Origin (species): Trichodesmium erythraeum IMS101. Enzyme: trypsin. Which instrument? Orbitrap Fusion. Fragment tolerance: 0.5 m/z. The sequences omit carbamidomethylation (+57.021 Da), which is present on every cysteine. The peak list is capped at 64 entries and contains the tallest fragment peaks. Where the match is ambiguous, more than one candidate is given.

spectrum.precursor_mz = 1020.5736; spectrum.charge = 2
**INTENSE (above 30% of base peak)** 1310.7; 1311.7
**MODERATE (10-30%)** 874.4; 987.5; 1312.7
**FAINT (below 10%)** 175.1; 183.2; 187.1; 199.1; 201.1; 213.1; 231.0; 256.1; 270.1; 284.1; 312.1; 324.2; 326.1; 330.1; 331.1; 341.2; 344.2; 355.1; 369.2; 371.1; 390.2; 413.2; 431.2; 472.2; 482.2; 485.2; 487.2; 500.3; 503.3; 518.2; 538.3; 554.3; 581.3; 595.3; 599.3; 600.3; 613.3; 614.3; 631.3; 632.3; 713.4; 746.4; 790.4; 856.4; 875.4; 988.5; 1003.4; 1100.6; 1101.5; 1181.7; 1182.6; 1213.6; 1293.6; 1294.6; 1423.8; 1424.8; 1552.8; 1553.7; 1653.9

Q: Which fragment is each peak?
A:
1310.7  y11
1311.7  y11+i
987.5  y8
874.4  y7
599.3  b6-H2O
1293.6  y11-NH3
1100.6  y9
1424.8  y12+i
1423.8  y12
175.1  y1
503.3  y4
875.4  y7+i
988.5  y8+i
1213.6  y10
1101.5  y9+i
187.1  b2
256.1  b3-H2O
390.2  y3
746.4  y6
1552.8  y13
632.3  y5
1653.9  y14
713.4  b7-NH3
856.4  y7-H2O
485.2  y4-H2O
369.2  b4-H2O

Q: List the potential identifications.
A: VSSLTELPLLIQNEINTR
Est. probability: 99%

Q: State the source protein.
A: DUF1838 domain-containing protein (Tery_1992, Q113T1), residues 210 to 227.